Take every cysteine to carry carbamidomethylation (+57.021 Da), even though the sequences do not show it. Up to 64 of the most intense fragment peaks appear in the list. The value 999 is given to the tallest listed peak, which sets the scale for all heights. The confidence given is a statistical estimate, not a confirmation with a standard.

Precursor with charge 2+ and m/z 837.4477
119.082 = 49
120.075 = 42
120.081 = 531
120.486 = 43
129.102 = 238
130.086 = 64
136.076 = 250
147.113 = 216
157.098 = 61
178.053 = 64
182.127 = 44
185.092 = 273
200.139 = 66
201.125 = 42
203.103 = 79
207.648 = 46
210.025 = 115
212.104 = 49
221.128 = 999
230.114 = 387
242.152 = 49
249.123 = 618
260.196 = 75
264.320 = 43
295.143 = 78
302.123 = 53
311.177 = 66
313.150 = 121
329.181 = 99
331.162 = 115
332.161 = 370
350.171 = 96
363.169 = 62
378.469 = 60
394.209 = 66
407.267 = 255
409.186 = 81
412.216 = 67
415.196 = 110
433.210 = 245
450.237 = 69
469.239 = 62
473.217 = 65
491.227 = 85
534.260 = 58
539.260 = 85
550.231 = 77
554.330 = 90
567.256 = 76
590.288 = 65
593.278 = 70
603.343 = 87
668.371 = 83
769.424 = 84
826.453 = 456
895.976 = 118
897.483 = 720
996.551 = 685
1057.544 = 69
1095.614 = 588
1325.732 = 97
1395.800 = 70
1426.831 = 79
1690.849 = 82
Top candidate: TFTTQVVAGTNFFIK
Conf.: confident
Alternatives: -
PTMs: none | Theoretical neutral mass: 1672.8825 Da | Error: -1.0 ppm | Cleavages seen: 12 of 14 | Neutral mass: 1672.881 Da
Fragment assignments: 120.081 immonium F | 129.102 y1-H2O | 130.086 y1-NH3 | 147.113 y1 | 185.092 internal TT-H2O | 203.103 internal TT | 212.104 internal TQ-H2O | 221.128 a2 | 230.114 internal TQ | 249.123 b2 | 260.196 y2 | 295.143 internal FF | 313.150 internal TTQ-H2O | 329.181 internal TQV | 331.162 internal TTQ | 332.161 b3-H2O | 350.171 b3 | 363.169 internal TNF | 407.267 y3 | 409.186 internal NFF | 433.210 b4-H2O | 554.330 y4 | 603.343 y11-H2O^2+ | 668.371 y5 | 769.424 y6 | 826.453 y7 | 897.483 y8 | 996.551 y9 | 1095.614 y10

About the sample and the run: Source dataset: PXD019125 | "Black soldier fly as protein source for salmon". Taxon: Salmo salar. Proteins were subjected to digestion with trypsin. Spectra from Q Exactive, fragmentation method HCD.